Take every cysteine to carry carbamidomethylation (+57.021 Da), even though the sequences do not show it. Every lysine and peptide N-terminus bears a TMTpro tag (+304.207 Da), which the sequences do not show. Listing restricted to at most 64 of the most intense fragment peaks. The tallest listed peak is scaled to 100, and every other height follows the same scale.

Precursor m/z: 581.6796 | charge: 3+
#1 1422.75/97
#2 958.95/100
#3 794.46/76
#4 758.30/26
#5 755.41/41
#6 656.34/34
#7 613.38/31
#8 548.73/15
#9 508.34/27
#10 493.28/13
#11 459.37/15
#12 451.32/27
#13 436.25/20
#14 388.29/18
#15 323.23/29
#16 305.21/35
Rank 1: MGYVPGRGLGK, 0.99
Error: +0.6 ppm | Matched intensity: 33% | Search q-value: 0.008 | Source protein: Tuftelin-interacting protein 11 (TFIP11, Q9UBB9) | Location: 160-170 | Precursor neutral mass: 1742.017 Da
Assigned peaks: {"305.21": "intact tag", "436.25": "b1", "451.32": "y1", "493.28": "b2", "508.34": "y2", "656.34": "b3", "755.41": "b4"}

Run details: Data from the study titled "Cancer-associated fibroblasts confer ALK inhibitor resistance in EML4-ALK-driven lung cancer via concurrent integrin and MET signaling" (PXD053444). Taxonomy: Homo sapiens. Recorded for this sample: run type: fraction series; extract: whole proteome (no phospho-enrichment); tmt channels: vehicle (DMSO) or ALK inhibitor (AL1), monoculture or coculture with fibroblasts, 4 replicates each; fraction: 03. The digest was prepared with trypsin. For these measurements the instrument was Q Exactive.